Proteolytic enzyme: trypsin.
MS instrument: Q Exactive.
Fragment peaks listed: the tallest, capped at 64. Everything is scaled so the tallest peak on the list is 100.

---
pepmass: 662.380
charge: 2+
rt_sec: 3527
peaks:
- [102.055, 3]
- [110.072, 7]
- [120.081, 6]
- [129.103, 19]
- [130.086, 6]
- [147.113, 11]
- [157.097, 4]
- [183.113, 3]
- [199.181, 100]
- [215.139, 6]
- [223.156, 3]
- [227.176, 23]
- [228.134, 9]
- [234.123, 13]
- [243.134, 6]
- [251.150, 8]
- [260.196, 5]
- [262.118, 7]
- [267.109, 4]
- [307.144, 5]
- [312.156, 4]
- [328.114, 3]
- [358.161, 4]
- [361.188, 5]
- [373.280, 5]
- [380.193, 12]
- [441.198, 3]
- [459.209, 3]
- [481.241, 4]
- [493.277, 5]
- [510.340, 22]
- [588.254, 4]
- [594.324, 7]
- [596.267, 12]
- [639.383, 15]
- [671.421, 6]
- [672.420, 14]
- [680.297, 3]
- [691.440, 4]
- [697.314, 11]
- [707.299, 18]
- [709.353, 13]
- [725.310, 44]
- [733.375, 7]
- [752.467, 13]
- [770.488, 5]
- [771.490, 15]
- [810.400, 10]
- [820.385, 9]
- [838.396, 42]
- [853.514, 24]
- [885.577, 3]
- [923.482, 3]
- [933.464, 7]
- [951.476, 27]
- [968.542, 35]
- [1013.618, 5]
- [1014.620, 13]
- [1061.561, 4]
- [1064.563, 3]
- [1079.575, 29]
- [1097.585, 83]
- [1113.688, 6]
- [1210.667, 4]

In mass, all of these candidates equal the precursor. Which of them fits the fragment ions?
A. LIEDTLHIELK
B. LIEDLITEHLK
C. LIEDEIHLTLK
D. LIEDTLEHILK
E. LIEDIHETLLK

LIEDTLEHILK, choice D.

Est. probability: 99%
Interpreted peaks:
102.055 immonium E
110.072 immonium H
129.103 y1-H2O+
130.086 y1-NH3+
147.113 y1+
199.181 a2+
215.139 internal TL
223.156 internal HI-CO
227.176 b2+
243.134 internal IE
251.150 internal HI
260.196 y2+
267.109 internal EH
358.161 internal IED
373.280 y3+
380.193 internal LEH
459.209 internal IEDT
481.241 internal TLEH
493.277 internal LEHI
510.340 y4+
639.383 y5+
752.467 y6+
853.514 y7+
923.482 a8+
933.464 b8-H2O+
951.476 b8+
968.542 y8+
1064.563 b9+
1079.575 y9-H2O+
1097.585 y9+
1210.667 y10+